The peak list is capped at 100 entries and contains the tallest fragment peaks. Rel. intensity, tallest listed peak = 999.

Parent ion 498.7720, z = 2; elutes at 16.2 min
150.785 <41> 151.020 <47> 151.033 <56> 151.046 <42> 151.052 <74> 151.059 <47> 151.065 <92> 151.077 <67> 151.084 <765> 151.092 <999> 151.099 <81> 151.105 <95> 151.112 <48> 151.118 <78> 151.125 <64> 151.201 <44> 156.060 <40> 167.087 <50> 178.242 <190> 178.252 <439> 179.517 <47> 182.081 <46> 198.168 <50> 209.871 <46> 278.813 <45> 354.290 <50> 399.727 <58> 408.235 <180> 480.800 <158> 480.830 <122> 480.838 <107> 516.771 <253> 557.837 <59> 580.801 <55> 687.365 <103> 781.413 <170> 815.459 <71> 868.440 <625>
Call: KSSVDAVKY [90%]
Chemical formula: C44H73N11O15
Bonds covered: 4 of 8
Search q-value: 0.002
Protein match: Collagen alpha-1(VI) chain (COL6A1, P12109)
Organism: Homo sapiens
Precursor neutral mass: 995.529 Da
Order not fixed by the main ion series: S3-V7
Fragment matches: {"182.081": "y1", "408.235": "b8 2+", "687.365": "b7", "781.413": "y7", "815.459": "b8", "868.440": "y8"}

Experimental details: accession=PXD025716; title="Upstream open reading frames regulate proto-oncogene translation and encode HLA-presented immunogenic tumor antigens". The sample derives from Homo sapiens. Sample conditions: material: CD34-enriched hematopoietic progenitor cells from mobilized blood; clinical group: benign (no hematological malignancy); extract: HLA class I peptides (W6/32 immunoaffinity); method: nano-LC-MS/MS, Orbitrap Fusion Lumos, CID, positive. Protease: none. MS2 fragmentation method: CID.